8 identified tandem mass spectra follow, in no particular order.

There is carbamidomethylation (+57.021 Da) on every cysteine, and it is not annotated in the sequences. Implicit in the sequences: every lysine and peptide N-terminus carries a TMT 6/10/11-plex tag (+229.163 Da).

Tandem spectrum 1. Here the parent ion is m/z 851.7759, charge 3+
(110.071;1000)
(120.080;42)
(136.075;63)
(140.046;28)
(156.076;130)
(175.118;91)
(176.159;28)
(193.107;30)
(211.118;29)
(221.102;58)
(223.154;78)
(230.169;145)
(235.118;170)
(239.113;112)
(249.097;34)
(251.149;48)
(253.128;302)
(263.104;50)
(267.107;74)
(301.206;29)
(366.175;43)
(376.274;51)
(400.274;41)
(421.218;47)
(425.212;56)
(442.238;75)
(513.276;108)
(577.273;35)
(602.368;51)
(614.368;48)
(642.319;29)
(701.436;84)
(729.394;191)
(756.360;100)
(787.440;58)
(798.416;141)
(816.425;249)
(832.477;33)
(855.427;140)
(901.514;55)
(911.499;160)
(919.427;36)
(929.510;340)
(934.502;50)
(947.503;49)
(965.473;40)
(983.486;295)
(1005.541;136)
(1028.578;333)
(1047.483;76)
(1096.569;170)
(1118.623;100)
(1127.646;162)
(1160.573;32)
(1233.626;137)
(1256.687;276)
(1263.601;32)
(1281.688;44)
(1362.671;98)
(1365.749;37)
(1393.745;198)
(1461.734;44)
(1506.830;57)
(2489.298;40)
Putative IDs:
- GLDVDSLVVEHIQVNEAPSM(ox)R, probability 99%
Mods: oxidation on M20
Elemental formula: C106[13C]4H182N29[15N]O37S
Share of listed intensity explained: 74%
From protein: Large ribosomal subunit protein uL22 (NEMVEDRAFT_v1g162224, A7RSF0)
Residues whose order the peaks leave open: G1-L2, D3-V4, V14-E16, A17-M20
Fragment ions: 110.071 is imm(H), 175.118 is y1, 223.154 is internal HI-CO, 230.169 is tag ion, 239.113 is internal EH-CO, 249.097 is internal EH-H2O, 251.149 is internal HI, 267.107 is internal EH, 366.175 is internal VEH, 400.274 is b2, 442.238 is y4-CH4SO, 513.276 is y5-CH4SO, 577.273 is y5, 614.368 is b4, 642.319 is y6-CH4SO, 729.394 is b5, 756.360 is y7-CH4SO, 798.416 is b6-H2O, 816.425 is b6, 855.427 is y8-CH4SO, 901.514 is a7, 911.499 is b7-H2O, 919.427 is y8, 929.510 is b7, 983.486 is y9-CH4SO, 1028.578 is b8, 1047.483 is y9, 1096.569 is y10-CH4SO, 1127.646 is b9, 1160.573 is y10, 1233.626 is y11-CH4SO, 1256.687 is b10, 1362.671 is y12-CH4SO, 1365.749 is a11, 1393.745 is b11, 1461.734 is y13-CH4SO, 1506.830 is b12

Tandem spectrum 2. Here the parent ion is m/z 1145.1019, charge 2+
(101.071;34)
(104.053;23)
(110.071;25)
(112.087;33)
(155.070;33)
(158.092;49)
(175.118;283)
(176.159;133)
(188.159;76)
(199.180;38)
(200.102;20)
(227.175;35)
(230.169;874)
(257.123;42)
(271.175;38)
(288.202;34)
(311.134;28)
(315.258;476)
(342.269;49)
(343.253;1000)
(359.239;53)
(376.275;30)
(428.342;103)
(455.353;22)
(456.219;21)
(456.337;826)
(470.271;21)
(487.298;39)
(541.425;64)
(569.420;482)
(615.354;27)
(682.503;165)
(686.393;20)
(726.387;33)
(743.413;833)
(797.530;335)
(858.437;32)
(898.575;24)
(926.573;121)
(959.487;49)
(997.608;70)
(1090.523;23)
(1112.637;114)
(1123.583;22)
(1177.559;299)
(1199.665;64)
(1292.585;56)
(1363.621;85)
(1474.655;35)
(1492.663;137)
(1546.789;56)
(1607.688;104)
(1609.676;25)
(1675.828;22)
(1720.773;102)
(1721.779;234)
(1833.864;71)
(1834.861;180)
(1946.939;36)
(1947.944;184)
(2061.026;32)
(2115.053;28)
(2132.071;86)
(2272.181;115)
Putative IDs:
- IIILDEADSMTDGAQQALR, probability 99%
Mods: only the fixed ones
Elemental formula: C94[13C]4H166N25[15N]O34S
Share of listed intensity explained: 85%
From protein: Replication factor C subunit 2 (NEMVEDRAFT_v1g209082, A7SA25)
Residues whose order the peaks leave open: none
Fragment ions: 101.071 is imm(Q), 104.053 is imm(M), 112.087 is imm(R-NH3), 158.092 is y1-NH3, 175.118 is y1, 199.180 is internal II-CO, 200.102 is internal AQ, 227.175 is internal II, 230.169 is tag ion, 257.123 is internal QQ, 271.175 is y2-NH3, 288.202 is y2, 315.258 is a1, 343.253 is b1, 359.239 is y3, 428.342 is a2, 456.337 is b2, 470.271 is y4-NH3, 487.298 is y4, 541.425 is a3, 569.420 is b3, 615.354 is y5, 682.503 is b4, 686.393 is y6, 726.387 is y7-NH3, 743.413 is y7, 797.530 is b5, 858.437 is y8, 898.575 is a6, 926.573 is b6, 959.487 is y9, 997.608 is b7, 1090.523 is y10, 1112.637 is b8, 1177.559 is y11, 1199.665 is b9, 1292.585 is y12, 1363.621 is y13, 1474.655 is y14-H2O, 1492.663 is y14, 1546.789 is b12, 1607.688 is y15, 1720.773 is y16, 1833.864 is y17, 1946.939 is y18

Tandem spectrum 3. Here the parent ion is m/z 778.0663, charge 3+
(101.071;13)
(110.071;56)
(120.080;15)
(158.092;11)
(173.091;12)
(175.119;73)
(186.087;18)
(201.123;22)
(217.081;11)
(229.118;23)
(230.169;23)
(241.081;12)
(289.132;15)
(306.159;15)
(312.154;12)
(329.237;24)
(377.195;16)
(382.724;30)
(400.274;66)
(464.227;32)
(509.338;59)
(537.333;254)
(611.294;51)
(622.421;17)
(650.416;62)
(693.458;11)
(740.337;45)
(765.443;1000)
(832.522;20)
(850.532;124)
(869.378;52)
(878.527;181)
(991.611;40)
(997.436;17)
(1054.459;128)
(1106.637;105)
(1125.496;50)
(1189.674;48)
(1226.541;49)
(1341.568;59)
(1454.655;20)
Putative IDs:
- VAHLDILDTAGQEEFSAMR, probability 99%
Mods: only the fixed ones
Elemental formula: C98[13C]4H163N26[15N]O33S
Share of listed intensity explained: 97%
From protein: Small monomeric GTPase (NEMVEDRAFT_v1g187679, A7SAS1)
Residues whose order the peaks leave open: none
Fragment ions: 101.071 is imm(Q), 110.071 is imm(H), 120.080 is imm(F), 158.092 is y1-NH3, 173.091 is internal TA, 175.119 is y1, 186.087 is internal GQ, 201.123 is internal LD-CO, 217.081 is internal DT, 229.118 is internal LD, 230.169 is tag ion, 289.132 is y2-NH3, 306.159 is y2, 329.237 is b1, 377.195 is y3, 400.274 is b2, 464.227 is y4, 509.338 is a3, 537.333 is b3, 611.294 is y5, 622.421 is a4, 650.416 is b4, 740.337 is y6, 765.443 is b5, 850.532 is a6, 869.378 is y7, 878.527 is b6, 991.611 is b7, 997.436 is y8, 1054.459 is y9, 1106.637 is b8, 1125.496 is y10, 1189.674 is b9-H2O, 1226.541 is y11, 1341.568 is y12, 1454.655 is y13

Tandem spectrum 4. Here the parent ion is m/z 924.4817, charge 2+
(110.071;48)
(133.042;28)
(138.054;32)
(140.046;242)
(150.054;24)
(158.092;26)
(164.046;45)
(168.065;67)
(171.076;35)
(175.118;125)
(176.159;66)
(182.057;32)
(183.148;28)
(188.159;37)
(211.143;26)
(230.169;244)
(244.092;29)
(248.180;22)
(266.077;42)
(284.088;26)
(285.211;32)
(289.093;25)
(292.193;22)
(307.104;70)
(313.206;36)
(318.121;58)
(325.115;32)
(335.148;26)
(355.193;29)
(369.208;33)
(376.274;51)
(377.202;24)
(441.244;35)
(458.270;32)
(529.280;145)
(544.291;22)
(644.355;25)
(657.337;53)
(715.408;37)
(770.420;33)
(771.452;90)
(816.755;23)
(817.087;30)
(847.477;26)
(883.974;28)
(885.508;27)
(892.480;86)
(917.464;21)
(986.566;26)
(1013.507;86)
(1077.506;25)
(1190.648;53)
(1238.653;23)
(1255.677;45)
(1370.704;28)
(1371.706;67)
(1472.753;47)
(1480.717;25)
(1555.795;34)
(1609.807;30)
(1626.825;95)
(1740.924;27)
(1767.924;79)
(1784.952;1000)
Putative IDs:
- M(ox)TDQINEPILLCR, probability 90%
Mods: oxidation on M1
Elemental formula: C75[13C]4H135N20[15N]O25S2
Share of listed intensity explained: 29%
From protein: Asparagine--tRNA ligase, cytoplasmic (NEMVEDRAFT_v1g184858, A7S2H8)
Residues whose order the peaks leave open: Q4-E7, P8-L11
Fragment ions: 133.042 is imm(C(cam)), 158.092 is y1-NH3, 175.118 is y1, 230.169 is tag ion, 318.121 is y2-NH3, 335.148 is y2, 377.202 is b1, 529.280 is b3-CH4SO, 544.291 is y4-NH3, 657.337 is b4-CH4SO, 770.420 is b5-CH4SO, 771.452 is y6, 892.480 is p-CH4SO++, 1013.507 is b7-CH4SO, 1077.506 is b7, 1238.653 is y10-NH3, 1255.677 is y10, 1370.704 is y11

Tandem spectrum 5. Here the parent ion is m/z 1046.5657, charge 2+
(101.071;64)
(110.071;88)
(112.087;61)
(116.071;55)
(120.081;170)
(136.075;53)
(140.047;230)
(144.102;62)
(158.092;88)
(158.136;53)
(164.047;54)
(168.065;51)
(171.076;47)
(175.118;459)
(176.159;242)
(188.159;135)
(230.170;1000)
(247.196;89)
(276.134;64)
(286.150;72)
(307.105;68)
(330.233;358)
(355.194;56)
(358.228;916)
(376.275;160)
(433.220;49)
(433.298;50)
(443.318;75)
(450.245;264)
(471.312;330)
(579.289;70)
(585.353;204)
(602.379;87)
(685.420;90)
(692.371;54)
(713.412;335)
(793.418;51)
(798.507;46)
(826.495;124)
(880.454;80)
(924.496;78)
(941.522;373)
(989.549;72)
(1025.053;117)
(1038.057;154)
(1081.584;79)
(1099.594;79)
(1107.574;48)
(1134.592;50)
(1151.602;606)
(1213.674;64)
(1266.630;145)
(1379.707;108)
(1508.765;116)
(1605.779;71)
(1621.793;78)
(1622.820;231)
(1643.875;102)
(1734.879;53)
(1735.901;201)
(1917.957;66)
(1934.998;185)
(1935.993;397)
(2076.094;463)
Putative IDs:
- QLNQIDGTLSTIEFQR, probability 99%
Mods: only the fixed ones
Elemental formula: C88[13C]4H151N24[15N]O30
Share of listed intensity explained: 63%
From protein: Charged multivesicular body protein 4b (NEMVEDRAFT_v1g239385, A7RMK0)
Residues whose order the peaks leave open: G7-T8, F14-Q15
Fragment ions: 101.071 is imm(Q), 112.087 is imm(R-NH3), 120.081 is imm(F), 158.092 is y1-NH3, 175.118 is y1, 230.170 is tag ion, 276.134 is internal FQ, 286.150 is y2-NH3, 330.233 is a1, 358.228 is b1, 433.220 is y3-NH3, 443.318 is a2, 450.245 is y3, 471.312 is b2, 579.289 is y4, 585.353 is b3, 685.420 is a4, 692.371 is y5, 713.412 is b4, 793.418 is y6, 826.495 is b5, 880.454 is y7, 924.496 is b6-NH3, 941.522 is b6, 1038.057 is p-NH3++, 1081.584 is b8-H2O, 1099.594 is b8, 1151.602 is y10, 1266.630 is y11, 1379.707 is y12

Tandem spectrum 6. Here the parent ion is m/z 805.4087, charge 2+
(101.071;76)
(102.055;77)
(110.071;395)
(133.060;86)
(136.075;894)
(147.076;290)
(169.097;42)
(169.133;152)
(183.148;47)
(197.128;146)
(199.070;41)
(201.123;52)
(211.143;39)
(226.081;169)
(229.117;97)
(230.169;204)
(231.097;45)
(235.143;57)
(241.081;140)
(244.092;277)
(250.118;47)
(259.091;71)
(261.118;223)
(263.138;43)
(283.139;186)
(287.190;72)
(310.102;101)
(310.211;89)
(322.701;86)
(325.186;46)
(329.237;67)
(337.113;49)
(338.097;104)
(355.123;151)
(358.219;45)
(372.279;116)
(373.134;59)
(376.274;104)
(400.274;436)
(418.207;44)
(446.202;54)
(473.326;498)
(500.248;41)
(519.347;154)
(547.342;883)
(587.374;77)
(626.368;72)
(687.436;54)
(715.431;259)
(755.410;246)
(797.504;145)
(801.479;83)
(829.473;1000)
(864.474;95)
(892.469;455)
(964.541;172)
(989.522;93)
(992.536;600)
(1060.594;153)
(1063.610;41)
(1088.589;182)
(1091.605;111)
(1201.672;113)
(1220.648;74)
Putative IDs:
- GLFPANYVEENQ, probability 99%
Mods: only the fixed ones
Elemental formula: C70[13C]4H109N16[15N]O23
Share of listed intensity explained: 62%
From protein: SH3 domain-containing protein (NEMVEDRAFT_v1g79346, A7RF47)
Residues whose order the peaks leave open: P4-A5
Fragment ions: 101.071 is imm(Q), 102.055 is imm(E), 136.075 is imm(Y), 147.076 is y1, 169.097 is internal PA, 201.123 is internal VE-CO, 229.117 is internal VE, 230.169 is tag ion, 231.097 is internal EE-CO, 235.143 is internal YV-CO, 241.081 is internal EE-H2O, 244.092 is y2-NH3, 259.091 is internal EE, 261.118 is y2, 263.138 is internal YV, 283.139 is internal PAN, 287.190 is b1, 372.279 is a2, 373.134 is y3-NH3, 400.274 is b2, 446.202 is internal PANY, 519.347 is a3, 547.342 is b3, 687.436 is a5, 715.431 is b5, 801.479 is a6, 829.473 is b6, 964.541 is a7, 992.536 is b7, 1063.610 is a8, 1091.605 is b8, 1220.648 is b9

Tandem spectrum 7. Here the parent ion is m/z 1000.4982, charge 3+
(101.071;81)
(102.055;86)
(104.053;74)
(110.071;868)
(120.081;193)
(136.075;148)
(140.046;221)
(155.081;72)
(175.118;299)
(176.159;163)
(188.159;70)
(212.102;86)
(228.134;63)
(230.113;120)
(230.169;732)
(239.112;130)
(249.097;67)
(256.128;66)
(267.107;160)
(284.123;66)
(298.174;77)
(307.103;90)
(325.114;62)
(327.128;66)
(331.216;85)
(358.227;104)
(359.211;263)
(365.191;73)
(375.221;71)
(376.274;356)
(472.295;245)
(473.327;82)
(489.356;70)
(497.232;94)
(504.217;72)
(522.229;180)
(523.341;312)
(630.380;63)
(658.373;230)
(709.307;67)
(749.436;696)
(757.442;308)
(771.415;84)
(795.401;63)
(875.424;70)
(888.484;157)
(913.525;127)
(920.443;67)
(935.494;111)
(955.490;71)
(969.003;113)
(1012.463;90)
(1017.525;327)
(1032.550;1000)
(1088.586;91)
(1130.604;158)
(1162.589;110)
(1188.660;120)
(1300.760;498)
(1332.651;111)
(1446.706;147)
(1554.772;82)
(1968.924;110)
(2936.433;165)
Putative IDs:
- ELWVMEISDNPGTHEPGEPEFK, probability 99%
Mods: only the fixed ones
Elemental formula: C129[13C]8H205N29[15N]2O42S
Share of listed intensity explained: 65%
From protein: Peptidase M14 domain-containing protein (NEMVEDRAFT_v1g50259, A7S4K6)
Residues whose order the peaks leave open: S8-N10, P11-E15, G17-E18, P19-E20
Fragment ions: 102.055 is imm(E), 104.053 is imm(M), 110.071 is imm(H), 120.081 is imm(F), 155.081 is internal PG, 212.102 is internal NP, 230.169 is tag ion, 239.112 is internal TH, 249.097 is internal HE-H2O, 256.128 is internal PGT, 267.107 is internal HE, 284.123 is internal EPG, 327.128 is internal DNP, 331.216 is a1, 359.211 is b1, 375.221 is y4++, 376.274 is y1, 472.295 is b2, 522.229 is internal PGTHE, 523.341 is y2, 630.380 is a3, 658.373 is b3, 749.436 is y4, 757.442 is b4, 888.484 is b5, 935.494 is y6, 1017.525 is b6, 1032.550 is y7, 1130.604 is b7, 1446.706 is b10

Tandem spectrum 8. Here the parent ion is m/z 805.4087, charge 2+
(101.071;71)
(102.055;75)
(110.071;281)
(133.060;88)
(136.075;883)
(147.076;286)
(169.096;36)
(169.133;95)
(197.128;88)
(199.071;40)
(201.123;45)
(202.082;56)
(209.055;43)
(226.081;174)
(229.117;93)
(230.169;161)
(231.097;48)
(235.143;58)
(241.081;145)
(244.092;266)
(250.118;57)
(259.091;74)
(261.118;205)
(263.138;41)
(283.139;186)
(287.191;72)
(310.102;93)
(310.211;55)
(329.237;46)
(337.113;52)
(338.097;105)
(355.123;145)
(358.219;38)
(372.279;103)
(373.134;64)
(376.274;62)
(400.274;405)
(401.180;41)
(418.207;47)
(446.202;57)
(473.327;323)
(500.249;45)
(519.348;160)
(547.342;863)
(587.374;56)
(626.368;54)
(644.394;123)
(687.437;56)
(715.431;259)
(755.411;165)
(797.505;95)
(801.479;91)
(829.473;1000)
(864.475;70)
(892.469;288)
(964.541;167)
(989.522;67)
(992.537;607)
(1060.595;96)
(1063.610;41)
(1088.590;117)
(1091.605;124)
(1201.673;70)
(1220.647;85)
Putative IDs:
- GLFPANYVEENQ, probability 99%
Mods: only the fixed ones
Elemental formula: C70[13C]4H109N16[15N]O23
Share of listed intensity explained: 69%
From protein: SH3 domain-containing protein (NEMVEDRAFT_v1g79346, A7RF47)
Residues whose order the peaks leave open: none
Fragment ions: 101.071 is imm(Q), 102.055 is imm(E), 136.075 is imm(Y), 147.076 is y1, 169.096 is internal PA, 201.123 is internal VE-CO, 229.117 is internal VE, 230.169 is tag ion, 231.097 is internal EE-CO, 235.143 is internal YV-CO, 241.081 is internal EE-H2O, 244.092 is y2-NH3, 259.091 is internal EE, 261.118 is y2, 263.138 is internal YV, 283.139 is internal PAN, 287.191 is b1, 372.279 is a2, 373.134 is y3-NH3, 400.274 is b2, 446.202 is internal PANY, 519.348 is a3, 547.342 is b3, 644.394 is b4, 687.437 is a5, 715.431 is b5, 801.479 is a6, 829.473 is b6, 964.541 is a7, 992.537 is b7, 1063.610 is a8, 1091.605 is b8, 1220.647 is b9

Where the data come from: The analysed material came from Nematostella vectensis. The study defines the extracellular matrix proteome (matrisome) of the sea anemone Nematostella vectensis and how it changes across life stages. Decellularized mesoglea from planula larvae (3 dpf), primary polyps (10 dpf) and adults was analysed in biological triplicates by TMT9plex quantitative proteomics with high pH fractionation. Enzyme: trypsin. The spectra were recorded on Q Exactive.